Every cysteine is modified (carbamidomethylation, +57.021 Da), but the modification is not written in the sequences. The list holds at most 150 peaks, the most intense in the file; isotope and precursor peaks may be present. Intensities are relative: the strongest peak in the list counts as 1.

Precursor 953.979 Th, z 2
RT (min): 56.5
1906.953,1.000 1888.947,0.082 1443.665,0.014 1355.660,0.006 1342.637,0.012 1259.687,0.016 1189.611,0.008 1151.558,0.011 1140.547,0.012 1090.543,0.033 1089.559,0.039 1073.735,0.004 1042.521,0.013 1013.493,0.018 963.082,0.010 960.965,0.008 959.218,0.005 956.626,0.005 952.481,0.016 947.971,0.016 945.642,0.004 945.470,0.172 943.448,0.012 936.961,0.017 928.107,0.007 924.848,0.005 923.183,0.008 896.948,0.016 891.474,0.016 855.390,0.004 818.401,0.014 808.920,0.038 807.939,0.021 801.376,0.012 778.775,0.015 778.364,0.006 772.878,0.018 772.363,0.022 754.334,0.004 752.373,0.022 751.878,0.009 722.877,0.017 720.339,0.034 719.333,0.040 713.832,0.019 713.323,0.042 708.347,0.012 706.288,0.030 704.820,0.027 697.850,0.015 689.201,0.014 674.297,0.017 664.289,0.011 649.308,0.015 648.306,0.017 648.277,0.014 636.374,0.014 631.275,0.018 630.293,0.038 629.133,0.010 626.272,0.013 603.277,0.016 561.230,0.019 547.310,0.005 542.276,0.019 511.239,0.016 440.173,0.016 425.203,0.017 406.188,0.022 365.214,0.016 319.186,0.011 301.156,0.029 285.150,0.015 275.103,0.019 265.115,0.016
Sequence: EYIGNAAVHGQMATVFAK
Match confidence: 0.99
Modified residues: none; Elemental formula: C85H131N23O25S; Share of listed intensity explained: 65%; Cleavages seen: 10 of 17; Measured neutral mass: 1905.943 Da; Residues whose order the peaks leave open: E1-Y2, I3-G4, N5-A6, H9-Q11, F16-K18
Assignments:
365.214 → y3 +FAK
636.374 → y6 +ATV
1089.559 → y10
722.877 → y14++
807.939 → y16++ +IG
648.306 → b6
719.333 → b7 +A
818.401 → b8 +V
1140.547 → b11 +HGQ
1342.637 → b13 +MA
1443.665 → b14 +T
275.103 → b2-H2O
630.293 → b6-H2O
631.275 → b6-NH3
801.376 → b8-NH3
713.323 → b14-H2O++
265.115 → a2
945.470 → parent-NH3++
1906.953 → parent
720.339 → b7 isotope

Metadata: The sample under study is from Flavobacterium johnsoniae. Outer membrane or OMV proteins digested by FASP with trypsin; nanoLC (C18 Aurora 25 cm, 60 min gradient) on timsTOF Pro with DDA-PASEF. Sample details: medium: CYE medium. The proteins had been digested by trypsin. Source instrument: timsTOF Pro.